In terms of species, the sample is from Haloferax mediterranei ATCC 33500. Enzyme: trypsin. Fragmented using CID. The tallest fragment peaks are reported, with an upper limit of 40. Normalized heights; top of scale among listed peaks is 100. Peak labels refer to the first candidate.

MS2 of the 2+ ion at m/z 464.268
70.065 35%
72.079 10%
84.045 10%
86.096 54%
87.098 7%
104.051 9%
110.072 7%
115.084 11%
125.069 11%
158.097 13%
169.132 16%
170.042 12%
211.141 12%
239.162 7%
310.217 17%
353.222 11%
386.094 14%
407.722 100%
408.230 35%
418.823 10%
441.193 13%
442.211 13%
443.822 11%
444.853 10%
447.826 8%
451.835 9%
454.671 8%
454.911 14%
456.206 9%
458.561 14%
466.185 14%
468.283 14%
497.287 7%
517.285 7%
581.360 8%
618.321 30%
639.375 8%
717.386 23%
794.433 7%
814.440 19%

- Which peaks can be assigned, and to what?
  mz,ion
618.321,y6
717.386,y7
814.440,y8
407.722,y8++
211.141,b2
310.217,b3
468.283,b5
581.360,b6
70.065,P immonium
72.079,V immonium
86.096,L/I immonium
87.098,L/I immonium iso1

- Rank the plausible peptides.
  1. IPVSAIGDR - 0.99

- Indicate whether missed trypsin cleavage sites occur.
  None were missed.

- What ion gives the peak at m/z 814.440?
  The m/z 814.440 peak is y8, meaning the last 8 residues (PVSAIGDR), charge 1+.